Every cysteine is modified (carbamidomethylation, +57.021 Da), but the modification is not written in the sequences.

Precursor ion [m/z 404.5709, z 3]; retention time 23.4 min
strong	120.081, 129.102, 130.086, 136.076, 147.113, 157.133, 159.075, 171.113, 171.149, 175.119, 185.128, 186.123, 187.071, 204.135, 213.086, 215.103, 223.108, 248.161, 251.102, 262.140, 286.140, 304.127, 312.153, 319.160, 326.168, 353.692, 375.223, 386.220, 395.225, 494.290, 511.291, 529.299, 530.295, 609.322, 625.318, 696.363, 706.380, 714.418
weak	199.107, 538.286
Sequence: VVDALGKPIDGK (confidence 90%)
PTMs: none; Precursor error: -1.0 ppm; Bond coverage: 5 of 11; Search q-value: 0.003; Residues whose order the peaks leave open: V1-L5, G6-K7, P8-I9
Peak identities: y1-H2O at 129.102, y1-NH3 at 130.086, y1 at 147.113, a2 at 171.149, y2-H2O at 186.123, y2 at 204.135, internal VDA at 286.140, y3 at 319.160, y5-H2O at 511.291, y5 at 529.299, y7 at 714.418

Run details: Metaproteomic profiling of the symbiont-bearing trophosome of a methane-seep tubeworm, integrated with symbiont genome and holobiont transcriptome data, to study host-symbiont interdependence. Trophosome tissue from three individuals served as replicates; there are no experimental treatment groups. Sample details: organism: Paraescarpia echinospica with endosymbiont; material: trophosome; setting: deep-sea cold seep. The protein sample was treated with trypsin for digestion. Data acquired on LTQ Orbitrap.